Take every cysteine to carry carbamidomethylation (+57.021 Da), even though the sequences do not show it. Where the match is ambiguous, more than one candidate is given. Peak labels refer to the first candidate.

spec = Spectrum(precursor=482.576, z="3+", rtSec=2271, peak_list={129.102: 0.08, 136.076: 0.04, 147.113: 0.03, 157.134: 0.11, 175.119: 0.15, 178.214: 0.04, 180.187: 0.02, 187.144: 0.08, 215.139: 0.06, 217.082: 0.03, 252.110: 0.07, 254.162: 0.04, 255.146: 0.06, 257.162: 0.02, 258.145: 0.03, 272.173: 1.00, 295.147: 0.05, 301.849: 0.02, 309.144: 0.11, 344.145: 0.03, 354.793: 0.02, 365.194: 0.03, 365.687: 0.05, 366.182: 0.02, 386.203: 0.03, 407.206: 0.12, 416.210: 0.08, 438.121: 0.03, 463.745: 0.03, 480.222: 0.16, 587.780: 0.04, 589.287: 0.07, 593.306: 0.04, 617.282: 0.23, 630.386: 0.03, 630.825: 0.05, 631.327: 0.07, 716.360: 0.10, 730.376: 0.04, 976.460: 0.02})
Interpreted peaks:
m/z 175.119: y1
m/z 272.173: y2
m/z 716.360: y6
m/z 252.110: b2
m/z 365.194: b3
m/z 480.222: b4
m/z 617.282: b5
m/z 309.144: b5^2
m/z 365.687: b6^2
m/z 416.210: b7^2
m/z 587.780: b10^2
m/z 254.162: y2-H2O
m/z 255.146: y2-NH3
m/z 407.206: b7-H2O^2
m/z 463.745: b8-H2O^2
m/z 589.287: a5
m/z 187.144: int. IT-CO
m/z 215.139: int. IT
m/z 344.145: int. IDD
Candidates:
1. HNIDHITIDDPR, 0.99
Mods: none
Elemental formula: C61H96N20O21
Share of listed intensity explained: 75%
Bonds covered: 8 of 11
Observed mass: 1444.706 Da

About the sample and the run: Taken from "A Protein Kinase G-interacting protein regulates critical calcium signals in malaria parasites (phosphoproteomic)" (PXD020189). Biological source: Plasmodium berghei ANKA. Sample details: strain: ANKA. Digestion: trypsin. MS/MS acquired on Orbitrap Fusion Lumos.